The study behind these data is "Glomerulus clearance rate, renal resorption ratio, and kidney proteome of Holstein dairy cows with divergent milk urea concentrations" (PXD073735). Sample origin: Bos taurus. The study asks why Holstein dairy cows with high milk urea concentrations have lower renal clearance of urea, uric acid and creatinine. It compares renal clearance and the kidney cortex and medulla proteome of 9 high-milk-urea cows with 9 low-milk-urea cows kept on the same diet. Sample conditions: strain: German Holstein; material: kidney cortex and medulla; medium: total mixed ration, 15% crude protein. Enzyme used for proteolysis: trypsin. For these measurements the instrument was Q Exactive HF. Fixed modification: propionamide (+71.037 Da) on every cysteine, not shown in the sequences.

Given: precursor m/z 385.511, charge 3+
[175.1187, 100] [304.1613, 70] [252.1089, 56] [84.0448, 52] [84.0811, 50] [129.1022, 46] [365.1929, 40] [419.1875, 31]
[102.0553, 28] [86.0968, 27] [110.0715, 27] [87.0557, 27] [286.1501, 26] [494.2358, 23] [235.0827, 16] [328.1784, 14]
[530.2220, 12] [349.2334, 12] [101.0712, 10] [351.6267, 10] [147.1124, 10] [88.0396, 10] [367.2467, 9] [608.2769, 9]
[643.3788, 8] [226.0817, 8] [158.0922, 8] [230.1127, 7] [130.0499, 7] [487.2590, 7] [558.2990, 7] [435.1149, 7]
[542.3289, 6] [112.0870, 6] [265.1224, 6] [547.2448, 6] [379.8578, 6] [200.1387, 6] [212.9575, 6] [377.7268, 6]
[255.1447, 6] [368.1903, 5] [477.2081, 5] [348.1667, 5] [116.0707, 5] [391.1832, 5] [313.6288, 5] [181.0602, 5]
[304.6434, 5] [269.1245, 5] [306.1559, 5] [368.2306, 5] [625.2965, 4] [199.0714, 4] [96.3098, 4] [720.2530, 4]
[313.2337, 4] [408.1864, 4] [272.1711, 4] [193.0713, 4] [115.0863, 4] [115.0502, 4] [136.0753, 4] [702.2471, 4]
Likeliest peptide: NHIENQDER, probability 99%
Mods: none
Bonds covered: 7 of 8
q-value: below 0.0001
Protein match: Large ribosomal subunit protein mL37 (MRPL37, A4FUC0)
Protein's organism: Bos taurus
Neutral mass: 1153.511 Da
Assignments: {"175.1187": "y1 +R", "304.1613": "y2 +E", "419.1875": "y3 +D", "547.2448": "y4 +Q", "252.1089": "b2 +NH", "365.1929": "b3 +I", "494.2358": "b4 +E", "608.2769": "b5 +N", "304.6434": "b5^2+", "158.0922": "y1-17", "286.1501": "y2-18", "530.2220": "y4-17", "265.1224": "y4-18^2+", "235.0827": "b2-17", "348.1667": "b3-17", "477.2081": "b4-17", "87.0557": "a1", "84.0448": "Imm-E-18", "86.0968": "Imm-L/I", "88.0396": "Imm-D", "101.0712": "Imm-Q", "102.0553": "Imm-E", "110.0715": "Imm-H", "112.0870": "Imm-R-17"}